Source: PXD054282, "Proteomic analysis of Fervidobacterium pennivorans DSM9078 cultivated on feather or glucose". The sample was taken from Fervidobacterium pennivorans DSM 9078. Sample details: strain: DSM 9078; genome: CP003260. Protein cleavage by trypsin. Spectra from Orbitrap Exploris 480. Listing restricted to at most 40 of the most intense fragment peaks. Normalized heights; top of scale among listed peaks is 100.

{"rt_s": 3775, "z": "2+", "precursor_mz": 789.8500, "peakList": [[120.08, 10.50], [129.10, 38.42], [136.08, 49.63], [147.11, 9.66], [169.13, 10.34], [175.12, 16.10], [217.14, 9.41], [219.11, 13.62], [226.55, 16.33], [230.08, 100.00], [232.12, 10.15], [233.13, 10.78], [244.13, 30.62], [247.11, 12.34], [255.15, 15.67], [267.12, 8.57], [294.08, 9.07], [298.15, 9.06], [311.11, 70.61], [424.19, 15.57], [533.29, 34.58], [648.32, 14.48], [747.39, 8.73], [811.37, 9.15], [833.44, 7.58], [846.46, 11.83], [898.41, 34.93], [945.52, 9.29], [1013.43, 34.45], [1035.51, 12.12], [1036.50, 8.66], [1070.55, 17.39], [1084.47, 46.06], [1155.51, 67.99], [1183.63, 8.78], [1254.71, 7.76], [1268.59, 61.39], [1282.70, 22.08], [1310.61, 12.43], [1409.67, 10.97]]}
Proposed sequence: YM[Oxidation]IAADSYDGGLMR
Posterior probability: 99%
Other possibilities: none in contention
Modified residues: oxidation on M2 | Elemental formula: C67H103N17O23S2 | Precursor mass error: +0.0 ppm | Matched intensity: 50% | Bonds covered: 8 of 13 | Source protein: ABC-type sugar transport system, periplasmic component (Ferpe_1216, H9UCR1) | Location: 182-195 | Protein's organism: Fervidobacterium pennivorans
Assignments: 136.08 is Y immonium, 175.12 is y1, 247.11 is b2-CH4SO, 311.11 is b2, 424.19 is b3, 533.29 is y5, 811.37 is y7, 898.41 is y8, 1013.43 is y9, 1084.47 is y10, 1155.51 is y11, 1268.59 is y12